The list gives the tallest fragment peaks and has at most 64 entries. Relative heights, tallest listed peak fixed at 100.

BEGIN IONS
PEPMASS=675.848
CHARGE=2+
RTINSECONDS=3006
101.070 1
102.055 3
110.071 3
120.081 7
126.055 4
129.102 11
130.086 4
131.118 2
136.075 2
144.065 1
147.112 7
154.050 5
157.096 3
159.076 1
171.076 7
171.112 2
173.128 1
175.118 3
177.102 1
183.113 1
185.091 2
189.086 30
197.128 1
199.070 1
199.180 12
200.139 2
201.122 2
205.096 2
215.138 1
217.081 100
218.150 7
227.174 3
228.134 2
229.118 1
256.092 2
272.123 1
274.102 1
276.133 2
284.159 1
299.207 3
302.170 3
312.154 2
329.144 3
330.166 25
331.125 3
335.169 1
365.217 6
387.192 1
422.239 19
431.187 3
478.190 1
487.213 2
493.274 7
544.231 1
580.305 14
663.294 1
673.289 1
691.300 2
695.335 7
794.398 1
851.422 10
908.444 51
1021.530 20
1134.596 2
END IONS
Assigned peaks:
| m/z | ion |
|---|---|
| 147.112 | y1 +K |
| 218.150 | y2 +A |
| 365.217 | y3 +F |
| 422.239 | y4 +G |
| 493.274 | y5 +A |
| 580.305 | y6 +S |
| 695.335 | y7 +D |
| 794.398 | y8 +V |
| 851.422 | y9 +G |
| 908.444 | y10 +G |
| 1021.530 | y11 +I |
| 217.081 | b2 +SE |
| 330.166 | b3 +I |
| 129.102 | y1-H2O |
| 130.086 | y1-NH3 |
| 200.139 | y2-H2O |
| 201.122 | y2-NH3 |
| 199.070 | b2-H2O |
| 312.154 | b3-H2O |
| 189.086 | a2 |
| 302.170 | a3 |
| 157.096 | int GV |
| 159.076 | int SA |
| 171.112 | int IG |
| 177.102 | int GF-CO |
| 199.180 | int II-CO |
| 205.096 | int GF |
| 227.174 | int II |
| 228.134 | int IGG |
| 256.092 | int DSA-H2O |
| 272.123 | int GVD |
| 274.102 | int DSA |
| 276.133 | int AGF |
| 329.144 | int GGVD |
| 331.125 | int DSAG |
| 102.055 | E immonium |
| 120.081 | F immonium |
Hits:
1. SEIIGGVDSAGFAK, 99%
Modifications: none; Monoisotopic mass: 1349.6827 Da; Explained intensity: 87%; Cleavages seen: 12 of 13; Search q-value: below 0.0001

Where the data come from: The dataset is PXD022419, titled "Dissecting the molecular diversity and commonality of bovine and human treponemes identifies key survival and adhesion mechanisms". Sample details: material: cell pellet. Proteolysis was carried out with trypsin. The instrument in this experiment was Q Exactive.